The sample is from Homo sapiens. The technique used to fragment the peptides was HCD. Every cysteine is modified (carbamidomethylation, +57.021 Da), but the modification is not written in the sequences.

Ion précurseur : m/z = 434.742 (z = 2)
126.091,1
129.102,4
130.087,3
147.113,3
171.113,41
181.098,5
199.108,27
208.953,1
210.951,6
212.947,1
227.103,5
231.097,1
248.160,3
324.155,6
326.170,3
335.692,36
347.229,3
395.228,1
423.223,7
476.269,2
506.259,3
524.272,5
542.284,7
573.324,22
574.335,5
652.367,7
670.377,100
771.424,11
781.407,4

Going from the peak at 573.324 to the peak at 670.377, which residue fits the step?
The gap amounts to 97.053; the matching residue is proline (P) at residue mass 97.053.

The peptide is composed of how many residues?
8 residues long.

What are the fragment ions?
129.10: y1-H2O | 130.09: y1-NH3 | 147.11: y1 | 171.11: a2 | 181.10: b2-H2O | 199.11: b2 | 227.10: internal PE | 248.16: y2 | 324.16: internal PPE | 326.17: internal PEV | 335.69: y6 2+ | 347.23: y3 | 423.22: internal PPEV | 476.27: y4 | 524.27: internal PPEVT | 573.32: y5 | 652.37: y6-H2O | 670.38: y6 | 771.42: y7

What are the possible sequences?
  PTPPEVTK | 0.99

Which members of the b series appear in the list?
b2.

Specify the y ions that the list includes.
y1, y2, y3, y4, y5, y6 and y7.

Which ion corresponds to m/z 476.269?
m/z 476.269: y4, the last 4 residues (EVTK), charge 1+.